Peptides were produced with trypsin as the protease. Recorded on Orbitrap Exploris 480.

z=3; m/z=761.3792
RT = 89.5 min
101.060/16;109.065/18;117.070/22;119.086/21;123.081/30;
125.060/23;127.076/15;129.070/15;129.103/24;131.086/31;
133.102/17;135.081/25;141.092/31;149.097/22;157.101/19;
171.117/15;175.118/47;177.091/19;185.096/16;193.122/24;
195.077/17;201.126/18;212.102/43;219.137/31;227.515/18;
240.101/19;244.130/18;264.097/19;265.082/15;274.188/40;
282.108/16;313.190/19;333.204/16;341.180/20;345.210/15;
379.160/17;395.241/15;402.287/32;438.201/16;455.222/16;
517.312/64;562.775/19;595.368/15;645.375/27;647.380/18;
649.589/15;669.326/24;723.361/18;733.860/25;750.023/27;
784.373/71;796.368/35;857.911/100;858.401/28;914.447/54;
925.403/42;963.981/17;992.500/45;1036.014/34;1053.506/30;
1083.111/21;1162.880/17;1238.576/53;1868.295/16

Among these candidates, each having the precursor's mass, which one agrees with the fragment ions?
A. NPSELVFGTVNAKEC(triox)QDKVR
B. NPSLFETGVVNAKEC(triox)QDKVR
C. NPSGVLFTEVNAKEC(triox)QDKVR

C fits best. How many b and y ions match? 14 for A, 14 for B and 20 for C.

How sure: strong, 90%
Annotated peaks:
175.12  y1
195.08  b2-NH3
212.10  b2
244.13  internal-DK
274.19  y2
282.11  b3-NH3
402.29  y3
438.20  b5-NH3
455.22  b5
517.31  y4
562.78  y9^2+
645.38  y5
669.33  y11^2+
723.36  y19^3+
733.86  y12^2+
784.37  y13^2+
796.37  y6
857.91  y14^2+
914.45  y15^2+
925.40  y7
963.98  y16^2+
992.50  y17^2+
1036.01  y18^2+
1053.51  y8
1238.58  y10